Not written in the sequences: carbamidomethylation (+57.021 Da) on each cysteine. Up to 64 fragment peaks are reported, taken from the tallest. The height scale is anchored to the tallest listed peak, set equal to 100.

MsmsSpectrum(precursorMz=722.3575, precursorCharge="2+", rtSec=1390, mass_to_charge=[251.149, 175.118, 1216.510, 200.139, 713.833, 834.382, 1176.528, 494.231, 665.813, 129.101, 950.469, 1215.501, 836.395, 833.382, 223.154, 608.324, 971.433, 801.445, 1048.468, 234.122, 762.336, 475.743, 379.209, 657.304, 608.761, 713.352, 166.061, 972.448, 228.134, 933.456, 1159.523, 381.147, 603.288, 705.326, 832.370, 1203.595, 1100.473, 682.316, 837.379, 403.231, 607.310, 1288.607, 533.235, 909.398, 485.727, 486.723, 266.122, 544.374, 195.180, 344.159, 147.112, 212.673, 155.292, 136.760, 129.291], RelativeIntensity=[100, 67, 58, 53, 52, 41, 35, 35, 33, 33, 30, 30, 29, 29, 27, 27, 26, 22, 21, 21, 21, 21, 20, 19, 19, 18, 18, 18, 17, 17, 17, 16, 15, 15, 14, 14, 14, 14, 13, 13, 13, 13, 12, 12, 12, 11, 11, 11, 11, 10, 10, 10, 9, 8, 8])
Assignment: LHQDINDYNRR
Confidence in the match: 99%
Chemical formula: C60H94N22O20
Explained intensity: 52%
Cleavages seen: 7 of 10
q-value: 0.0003
Protein: E3 ubiquitin-protein ligase RNF170 (RNF170, Q96K19)
Measured neutral mass: 1442.700 Da
Labelled peaks:
ion	m/z
y1	175.12
internal IN-28	200.14
a2	223.15
internal IN	228.13
b2	251.15
internal HQ	266.12
b3	379.21
internal HQD	381.15
y7(2+)	475.74
b4	494.23
b5	607.31
y4	608.32
y10-17(2+)	657.30
y10(2+)	665.81
precursor-18(2+)	713.35
precursor-17(2+)	713.83
b7	836.40
y7-17	933.46
y7	950.47
y8-17	1048.47
y9-17	1176.53

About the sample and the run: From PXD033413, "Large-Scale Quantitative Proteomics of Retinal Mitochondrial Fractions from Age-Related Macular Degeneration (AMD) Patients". Source species: Homo sapiens. The peptides come from proteins digested with trypsin. Acquisition was done on Orbitrap Fusion Lumos.